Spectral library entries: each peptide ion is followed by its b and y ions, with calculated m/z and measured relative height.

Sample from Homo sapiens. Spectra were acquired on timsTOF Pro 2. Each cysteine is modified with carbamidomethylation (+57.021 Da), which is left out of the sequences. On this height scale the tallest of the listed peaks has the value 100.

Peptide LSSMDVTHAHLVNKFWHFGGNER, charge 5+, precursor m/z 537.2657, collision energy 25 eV
<peaks>
1) 532.247 (100) = y(5)
2) 679.316 (99) = y(6)
3) 501.731 (97) = y(8) 2+
4) 696.334 (86) = y(11) 2+
5) 1002.454 (74) = y(8)
6) 534.223 (70) = b(5)
7) 1104.544 (67) = b(19) 2+
8) 816.375 (57) = y(7)
</peaks>

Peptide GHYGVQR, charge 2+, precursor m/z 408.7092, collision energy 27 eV
<peaks>
1) 622.331 (100) = y(5)
2) 459.267 (84) = y(4)
3) 303.178 (74) = y(2)
4) 402.246 (55) = y(3)
5) 642.299 (41) = b(6)
</peaks>

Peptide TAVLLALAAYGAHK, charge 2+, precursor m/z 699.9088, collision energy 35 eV
<peaks>
1) 385.245 (100) = b(4)
2) 272.160 (68) = b(3)
3) 1014.573 (60) = y(10)
4) 901.489 (58) = y(9)
5) 569.366 (58) = b(6)
6) 717.368 (51) = y(7)
7) 682.450 (49) = b(7)
8) 646.331 (41) = y(6)
9) 498.329 (40) = b(5)
10) 412.230 (38) = y(4)
11) 575.294 (37) = y(5)
12) 753.487 (25) = b(8)
13) 830.452 (20) = y(8)
14) 1127.657 (18) = y(11)
</peaks>

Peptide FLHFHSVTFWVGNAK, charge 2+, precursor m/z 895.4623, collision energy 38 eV
<peaks>
1) 922.478 (100) = y(8)
2) 868.446 (99) = b(7)
3) 332.193 (69) = y(3)
4) 398.219 (65) = b(3)
5) 1401.710 (62) = b(11)
6) 545.287 (61) = b(4)
7) 1392.706 (58) = y(12)
8) 1021.547 (55) = y(9)
9) 1108.579 (50) = y(10)
10) 488.283 (48) = y(5)
11) 682.346 (43) = b(5)
12) 674.362 (40) = y(6)
13) 769.378 (30) = b(6)
14) 821.430 (16) = y(7)
</peaks>

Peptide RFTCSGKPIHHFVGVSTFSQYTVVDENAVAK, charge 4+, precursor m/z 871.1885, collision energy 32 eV
<peaks>
1) 944.505 (100) = y(9)
2) 712.357 (98) = y(13) 2+
3) 502.298 (82) = y(5)
4) 746.368 (68) = y(7)
5) 668.841 (63) = y(12) 2+
6) 785.891 (45) = y(14) 2+
7) 1137.565 (44) = b(20) 2+
8) 1208.616 (43) = y(11)
9) 604.812 (42) = y(11) 2+
10) 631.341 (42) = y(6)
11) 1219.097 (41) = b(21) 2+
12) 845.436 (39) = y(8)
13) 905.962 (37) = b(16) 2+
14) 1045.552 (35) = y(10)
15) 1047.540 (26) = b(9)
16) 388.255 (7) = y(4)
17) 1319.155 (6) = b(23) 2+
</peaks>

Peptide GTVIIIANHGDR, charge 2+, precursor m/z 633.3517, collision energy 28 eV
<peaks>
1) 669.306 (100) = y(6)
2) 895.474 (53) = y(8)
3) 782.390 (50) = y(7)
4) 598.269 (26) = y(5)
5) 484.313 (23) = b(5)
6) 371.229 (23) = b(4)
7) 976.557 (22) = b(10)
8) 258.145 (16) = b(3)
9) 782.477 (15) = b(8)
10) 1008.559 (14) = y(9)
11) 597.397 (13) = b(6)
12) 919.536 (12) = b(9)
13) 347.167 (11) = y(3)
14) 1091.584 (10) = b(11)
15) 668.434 (8) = b(7)
16) 484.226 (7) = y(4)
17) 1107.627 (6) = y(10)
</peaks>

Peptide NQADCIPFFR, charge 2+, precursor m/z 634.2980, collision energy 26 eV
<peaks>
1) 566.309 (100) = y(4)
2) 954.450 (73) = y(7)
3) 429.173 (53) = b(4)
4) 839.423 (46) = y(6)
5) 679.393 (43) = y(5)
6) 243.109 (42) = b(2)
7) 702.288 (41) = b(6)
8) 946.409 (34) = b(8)
9) 1025.487 (33) = y(8)
10) 469.256 (31) = y(3)
11) 799.340 (21) = b(7)
</peaks>

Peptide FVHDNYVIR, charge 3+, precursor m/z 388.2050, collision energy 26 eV
<peaks>
1) 779.405 (100) = y(6)
2) 387.271 (94) = y(3)
3) 508.270 (94) = y(8) 2+
4) 384.203 (93) = b(3)
5) 613.273 (88) = b(5)
6) 458.735 (70) = y(7) 2+
7) 288.203 (66) = y(2)
8) 664.378 (59) = y(5)
9) 499.230 (51) = b(4)
10) 776.336 (46) = b(6)
11) 916.464 (42) = y(7)
12) 438.206 (40) = b(7) 2+
13) 550.335 (39) = y(4)
</peaks>

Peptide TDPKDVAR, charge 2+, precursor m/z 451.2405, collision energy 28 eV
<peaks>
1) 588.346 (100) = y(5)
2) 685.399 (90) = y(6)
3) 460.251 (84) = y(4)
4) 246.156 (40) = y(2)
5) 345.224 (32) = y(3)
</peaks>

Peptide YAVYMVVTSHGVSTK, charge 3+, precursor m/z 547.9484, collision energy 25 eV
<peaks>
1) 507.783 (100) = y(10) 2+
2) 573.303 (75) = y(11) 2+
3) 654.834 (70) = y(12) 2+
4) 458.248 (60) = y(9) 2+
5) 497.239 (54) = b(4)
6) 1014.558 (51) = y(10)
7) 704.369 (48) = y(13) 2+
8) 235.108 (48) = b(2)
9) 915.489 (36) = y(9)
10) 715.373 (35) = y(7)
11) 628.341 (30) = y(6)
12) 739.887 (28) = y(14) 2+
13) 1145.598 (24) = y(11)
14) 816.421 (18) = y(8)
15) 334.176 (4) = b(3)
</peaks>

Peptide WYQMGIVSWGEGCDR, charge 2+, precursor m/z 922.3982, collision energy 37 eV
<peaks>
1) 478.208 (100) = b(3)
2) 636.241 (91) = y(5)
3) 507.198 (83) = y(4)
4) 1235.547 (75) = y(11)
5) 966.373 (75) = y(8)
6) 879.341 (70) = y(7)
7) 1366.588 (60) = y(12)
8) 693.262 (58) = y(6)
9) 1065.442 (53) = y(9)
10) 779.354 (51) = b(6)
11) 609.249 (49) = b(4)
12) 666.270 (40) = b(5)
13) 878.423 (39) = b(7)
</peaks>